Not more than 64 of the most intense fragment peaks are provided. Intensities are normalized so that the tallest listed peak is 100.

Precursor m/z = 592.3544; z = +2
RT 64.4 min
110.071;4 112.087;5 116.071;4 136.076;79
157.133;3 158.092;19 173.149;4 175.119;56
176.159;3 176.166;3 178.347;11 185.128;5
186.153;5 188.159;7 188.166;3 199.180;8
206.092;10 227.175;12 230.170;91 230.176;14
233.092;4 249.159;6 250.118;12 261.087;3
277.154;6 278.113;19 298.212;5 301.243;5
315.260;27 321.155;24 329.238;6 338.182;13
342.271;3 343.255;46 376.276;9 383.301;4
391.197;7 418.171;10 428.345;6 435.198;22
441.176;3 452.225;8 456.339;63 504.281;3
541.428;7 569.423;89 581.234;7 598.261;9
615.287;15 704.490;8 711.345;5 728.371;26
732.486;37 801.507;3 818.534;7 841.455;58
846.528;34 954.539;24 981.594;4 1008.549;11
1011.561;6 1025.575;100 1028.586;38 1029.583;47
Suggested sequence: (tmt)-IILYNYR [99%]
Chemical formula: C54[13C]4H91N12[15N]O13
Calculated monoisotopic mass: 1182.6964 Da
Mass error: -1.8 ppm
Intensity explained: 69%
Measured neutral mass: 1182.694 Da
Interpreted peaks: 112.087 = R-NH3 immonium, 136.076 = Y immonium, 158.092 = y1-NH3, 175.119 = y1, 199.180 = internal-IL-CO, 227.175 = internal-IL, 230.170 = cleaved tag, 249.159 = internal-LY-CO, 250.118 = internal-YN-CO, 277.154 = internal-LY, 278.113 = internal-YN, 315.260 = a1, 321.155 = y2-NH3, 338.182 = y2, 343.255 = b1, 391.197 = internal-LYN, 428.345 = a2, 435.198 = y3-NH3, 441.176 = internal-YNY, 452.225 = y3, 456.339 = b2, 504.281 = internal-ILYN, 541.428 = a3, 569.423 = b3, 598.261 = y4-NH3, 615.287 = y4, 704.490 = a4, 711.345 = y5-NH3, 728.371 = y5, 732.486 = b4, 818.534 = a5, 841.455 = y6, 846.528 = b5

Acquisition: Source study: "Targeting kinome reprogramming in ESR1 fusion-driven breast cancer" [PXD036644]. The study's record names Homo sapiens and Mus musculus. Conditions of this sample: material: patient-derived xenograft tumor; clinical group: ER-positive breast cancer; fraction: 04. Proteolysis: trypsin. For these measurements the instrument was LTQ Orbitrap and fragmentation was done by HCD.